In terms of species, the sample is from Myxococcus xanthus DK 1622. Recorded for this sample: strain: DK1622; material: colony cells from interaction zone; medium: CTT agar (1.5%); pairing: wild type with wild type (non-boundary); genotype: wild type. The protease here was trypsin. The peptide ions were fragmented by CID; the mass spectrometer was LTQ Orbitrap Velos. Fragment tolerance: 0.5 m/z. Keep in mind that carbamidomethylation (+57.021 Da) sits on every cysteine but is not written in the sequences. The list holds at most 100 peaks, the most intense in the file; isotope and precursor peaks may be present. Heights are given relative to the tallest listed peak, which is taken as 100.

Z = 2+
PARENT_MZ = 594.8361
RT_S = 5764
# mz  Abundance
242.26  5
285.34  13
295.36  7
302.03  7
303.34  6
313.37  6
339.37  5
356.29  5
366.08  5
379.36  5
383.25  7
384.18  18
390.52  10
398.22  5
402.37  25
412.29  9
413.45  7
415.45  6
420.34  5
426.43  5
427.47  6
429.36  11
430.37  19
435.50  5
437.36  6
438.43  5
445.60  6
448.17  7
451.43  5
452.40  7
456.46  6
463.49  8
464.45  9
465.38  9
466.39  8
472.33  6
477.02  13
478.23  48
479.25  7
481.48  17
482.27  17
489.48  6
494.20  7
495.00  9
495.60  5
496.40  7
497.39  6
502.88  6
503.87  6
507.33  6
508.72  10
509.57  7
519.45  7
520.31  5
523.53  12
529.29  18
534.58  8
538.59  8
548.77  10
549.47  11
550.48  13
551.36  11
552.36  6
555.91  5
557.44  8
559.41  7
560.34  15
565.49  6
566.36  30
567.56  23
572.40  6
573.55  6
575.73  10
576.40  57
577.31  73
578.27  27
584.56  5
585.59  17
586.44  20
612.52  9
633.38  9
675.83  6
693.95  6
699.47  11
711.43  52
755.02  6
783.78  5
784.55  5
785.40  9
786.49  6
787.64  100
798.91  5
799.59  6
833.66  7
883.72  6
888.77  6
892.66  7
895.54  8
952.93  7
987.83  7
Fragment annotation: 478.23 (y(4)), 577.31 (y(5) +V), 787.64 (y(7) +PL), 402.37 (b(4)), 612.52 (b(6) +PL), 711.43 (b(7) +V), 560.34 (y(5)-NH3), 285.34 (b(3)-H2O), 384.18 (b(4)-H2O), 482.27 (b(5)-NH3), 479.25 (y(4) isotope), 578.27 (y(5) isotope)
Possible identities:
  SNTVPLVLQAF (prob. 0.95)
Chemical formula: C55H89N13O16; Precursor error: +2.2 ppm; Explained intensity: 35%; Backbone bonds with an ion: 3 of 10; Protein match: Phosphoenolpyruvate carboxykinase [GTP] (pckG, Q1DCV2)